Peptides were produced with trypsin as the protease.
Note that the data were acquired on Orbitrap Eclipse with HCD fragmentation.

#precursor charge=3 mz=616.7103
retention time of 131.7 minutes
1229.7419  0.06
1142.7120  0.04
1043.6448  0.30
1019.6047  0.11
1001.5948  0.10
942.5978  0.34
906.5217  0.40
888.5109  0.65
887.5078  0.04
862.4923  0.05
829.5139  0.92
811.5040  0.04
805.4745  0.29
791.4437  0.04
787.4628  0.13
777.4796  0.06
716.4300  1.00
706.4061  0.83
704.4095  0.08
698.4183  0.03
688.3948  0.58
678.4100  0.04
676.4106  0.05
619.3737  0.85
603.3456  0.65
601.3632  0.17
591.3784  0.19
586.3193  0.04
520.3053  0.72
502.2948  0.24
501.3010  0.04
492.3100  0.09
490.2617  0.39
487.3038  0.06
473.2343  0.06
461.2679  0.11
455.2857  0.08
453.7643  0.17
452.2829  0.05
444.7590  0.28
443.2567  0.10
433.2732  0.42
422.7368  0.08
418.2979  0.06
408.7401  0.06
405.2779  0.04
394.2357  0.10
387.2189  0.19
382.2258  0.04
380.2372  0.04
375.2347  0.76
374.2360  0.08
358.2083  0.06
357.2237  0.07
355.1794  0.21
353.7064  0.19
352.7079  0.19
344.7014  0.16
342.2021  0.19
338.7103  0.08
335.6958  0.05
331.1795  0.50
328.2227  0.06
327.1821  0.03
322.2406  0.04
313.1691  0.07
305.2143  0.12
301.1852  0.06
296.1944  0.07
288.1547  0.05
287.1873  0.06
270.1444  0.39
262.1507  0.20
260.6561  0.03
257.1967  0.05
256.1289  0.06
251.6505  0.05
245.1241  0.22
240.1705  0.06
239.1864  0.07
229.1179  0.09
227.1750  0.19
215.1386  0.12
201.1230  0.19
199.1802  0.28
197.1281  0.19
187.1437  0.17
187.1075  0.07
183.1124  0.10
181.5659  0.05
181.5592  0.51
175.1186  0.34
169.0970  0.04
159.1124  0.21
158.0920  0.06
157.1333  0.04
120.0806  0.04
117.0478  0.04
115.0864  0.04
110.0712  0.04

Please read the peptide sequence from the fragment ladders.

Precursor m/z 616.7103, charge 3+, neutral mass 1847.109 Da.

y ladder, starting at 19.018 for water plus a proton, read from the C-terminus:
y1 175.1186: +156.1008 = R
y2 262.1507: +87.0321 = S
y3 375.2347: +113.0840 = L/I
y4 490.2617: +115.0270 = D
y5 603.3456: +113.0839 = L/I
y6 716.4300: +113.0844 = L/I
y7 829.5139: +113.0839 = L/I
y8 942.5978: +113.0839 = L/I
y9 1043.6448: +101.0470 = T
y10 1142.7120: +99.0672 = V
y11 1229.7419: +87.0299 = S
What remains between the final y ion and the whole peptide (MH+)? 618.37 = an unread stretch

b ladder (N-terminus first), start = proton (1.007):
b1 433.2732: +432.2659 = Q with the terminal +304.21
b2 520.3053: +87.0321 = S
b3 619.3737: +99.0684 = V
b4 706.4061: +87.0324 = S
b5 805.4745: +99.0684 = V
b6 906.5217: +101.0472 = T
b7 1019.6047: +113.0830 = L/I

The peptide in the match is [+304.2071]-QSVSVTLLILDISR, at 1847.105 Da by calculation. The mass differences alone cannot distinguish L from I.

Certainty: confident
Peak annotations:
m/z 716.4300: y6
m/z 829.5139: y7
m/z 619.3737: b3
m/z 706.4061: b4
m/z 375.2347: y3
m/z 520.3053: b2
m/z 603.3456: y5
m/z 888.5109: b6-H2O
m/z 688.3948: b4-H2O
m/z 433.2732: b1
m/z 906.5217: b6
m/z 270.1444: int SVT-H2O
m/z 490.2617: y4
m/z 942.5978: y8
m/z 175.1186: y1
m/z 1043.6448: y9
m/z 805.4745: b5
m/z 199.1802: int LL-CO
m/z 502.2948: b2-H2O
m/z 245.1241: y2-NH3
m/z 159.1124: int SV-CO
m/z 262.1507: y2
m/z 201.1230: int VT
m/z 342.2021: int ILD
m/z 197.1281: int TL-H2O
m/z 227.1750: int LL
m/z 591.3784: a3
m/z 187.1437: int TL-CO
m/z 601.3632: b3-H2O
m/z 787.4628: b5-H2O
m/z 305.2143: whole tag
m/z 215.1386: int TL
m/z 1019.6047: b7
m/z 1001.5948: b7-H2O
m/z 183.1124: int VT-H2O
m/z 229.1179: int LD
m/z 492.3100: a2
m/z 455.2857: int LILD
m/z 187.1075: int SV
m/z 357.2237: y3-H2O
m/z 777.4796: a5
m/z 158.0920: y1-NH3
m/z 1229.7419: y11
m/z 473.2343: y4-NH3
m/z 358.2083: y3-NH3
m/z 328.2227: int TLL
m/z 288.1547: int SVT
m/z 1142.7120: y10
m/z 405.2779: a1
m/z 586.3193: y5-NH3
m/z 169.0970: int SV-H2O
m/z 678.4100: a4
m/z 811.5040: y7-H2O
m/z 698.4183: y6-H2O